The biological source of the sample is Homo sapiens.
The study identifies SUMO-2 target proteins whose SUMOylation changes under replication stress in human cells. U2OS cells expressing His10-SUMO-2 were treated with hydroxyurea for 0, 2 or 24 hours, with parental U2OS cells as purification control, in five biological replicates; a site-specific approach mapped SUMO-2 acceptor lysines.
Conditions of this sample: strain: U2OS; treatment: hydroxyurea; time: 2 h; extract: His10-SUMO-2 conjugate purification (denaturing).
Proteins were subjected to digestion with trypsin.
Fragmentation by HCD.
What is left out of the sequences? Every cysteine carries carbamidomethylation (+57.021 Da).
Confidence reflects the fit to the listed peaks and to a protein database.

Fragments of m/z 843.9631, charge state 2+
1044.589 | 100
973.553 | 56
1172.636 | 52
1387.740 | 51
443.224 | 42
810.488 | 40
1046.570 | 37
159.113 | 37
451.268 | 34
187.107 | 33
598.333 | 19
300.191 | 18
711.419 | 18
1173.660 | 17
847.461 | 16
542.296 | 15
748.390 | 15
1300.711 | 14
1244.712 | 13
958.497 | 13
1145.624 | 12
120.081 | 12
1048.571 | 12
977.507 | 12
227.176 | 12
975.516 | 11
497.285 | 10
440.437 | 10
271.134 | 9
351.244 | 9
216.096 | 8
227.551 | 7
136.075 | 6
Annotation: {"451.268": "y3", "598.333": "y4", "711.419": "y5", "810.488": "y6", "973.553": "y7", "1044.589": "y8", "1172.636": "y9", "1300.711": "y10", "1387.740": "y11", "187.107": "b2", "300.191": "b3", "958.497": "b9-H2O", "159.113": "a2", "216.096": "int(SQ)", "120.081": "imm F", "136.075": "imm Y"}
Top hit: SVLSQQAYVLFYIR, 99%
Modifications: none; Elemental formula: C80H123N19O21; Monoisotopic mass: 1685.9141 Da; Explained intensity: 67%; Bond coverage: 10 of 13; Observed mass: 1685.912 Da; Order not fixed by the main ion series: S1-V2, Y12-R14